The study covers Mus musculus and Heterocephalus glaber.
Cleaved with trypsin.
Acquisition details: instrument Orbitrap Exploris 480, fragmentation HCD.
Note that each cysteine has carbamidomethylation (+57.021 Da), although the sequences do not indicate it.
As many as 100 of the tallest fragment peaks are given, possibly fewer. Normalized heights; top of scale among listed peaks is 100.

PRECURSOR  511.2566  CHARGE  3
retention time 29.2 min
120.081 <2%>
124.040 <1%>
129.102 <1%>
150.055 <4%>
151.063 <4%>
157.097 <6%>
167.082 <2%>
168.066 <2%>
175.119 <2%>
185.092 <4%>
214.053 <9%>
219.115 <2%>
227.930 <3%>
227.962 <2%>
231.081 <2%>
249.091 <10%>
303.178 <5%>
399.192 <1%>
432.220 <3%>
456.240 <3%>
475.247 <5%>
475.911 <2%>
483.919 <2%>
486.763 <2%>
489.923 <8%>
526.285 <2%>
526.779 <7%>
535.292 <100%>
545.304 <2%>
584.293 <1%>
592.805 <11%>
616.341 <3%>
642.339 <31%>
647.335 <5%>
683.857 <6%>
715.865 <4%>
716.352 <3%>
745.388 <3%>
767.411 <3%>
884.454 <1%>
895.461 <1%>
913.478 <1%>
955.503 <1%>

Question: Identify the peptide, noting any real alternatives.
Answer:
#1 TM[+15.9949]VDPAREALEAGR (99%)

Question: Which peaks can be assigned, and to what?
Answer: {"y1": 175.12, "y3": 303.18, "y4": 432.22, "y5": 545.30, "y6": 616.34, "y7": 745.39, "y9++": 486.76, "y10++": 535.29, "y11++": 592.81, "y12++": 642.34, "b2": 249.09, "y8-NH3": 884.45, "y9-NH3": 955.50, "y10-H2O++": 526.29, "y10-NH3++": 526.78, "y11-NH3++": 584.29, "b2-CH4SO": 185.09, "b2-H2O": 231.08, "parent-CH4SO+++": 489.92}

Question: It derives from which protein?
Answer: SURF1-like protein (LOC101710326, A0AAX6PCF2, Heterocephalus glaber), residues 149 to 162 (other genes whose proteins hold it: 1).